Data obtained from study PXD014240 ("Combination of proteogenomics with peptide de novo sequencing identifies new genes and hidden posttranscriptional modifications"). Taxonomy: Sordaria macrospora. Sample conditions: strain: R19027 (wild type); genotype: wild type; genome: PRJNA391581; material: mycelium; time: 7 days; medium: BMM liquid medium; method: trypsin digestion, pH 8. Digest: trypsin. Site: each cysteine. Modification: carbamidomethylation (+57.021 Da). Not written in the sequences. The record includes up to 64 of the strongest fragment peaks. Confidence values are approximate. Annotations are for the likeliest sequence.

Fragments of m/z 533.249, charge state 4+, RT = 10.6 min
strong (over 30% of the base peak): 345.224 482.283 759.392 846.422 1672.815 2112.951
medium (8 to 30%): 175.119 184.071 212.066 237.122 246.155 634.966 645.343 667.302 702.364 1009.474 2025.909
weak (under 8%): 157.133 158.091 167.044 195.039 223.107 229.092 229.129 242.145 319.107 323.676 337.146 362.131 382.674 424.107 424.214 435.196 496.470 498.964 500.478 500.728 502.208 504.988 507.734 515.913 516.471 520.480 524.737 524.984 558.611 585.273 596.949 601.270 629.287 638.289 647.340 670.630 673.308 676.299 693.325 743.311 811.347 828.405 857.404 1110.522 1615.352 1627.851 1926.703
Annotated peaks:
175.12,y1 +R
246.16,y2 +A
345.22,y3 +V
482.28,y4 +H
645.34,y5 +Y
702.36,y6 +G
759.39,y7 +G
846.42,y8 +S
1009.47,y9 +Y
1110.52,y10 +T
1672.82,y14
229.09,b2 +NN
743.31,b13(2+)
158.09,y1-NH3
229.13,y2-NH3
828.41,y8-H2O
212.07,b2-NH3
502.21,b8-NH3(2+)
435.20,int(RYD)
Best candidate: NNNDKRYDTYSGGYHVAR (confidence 99%)
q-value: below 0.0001; Observed mass: 2128.967 Da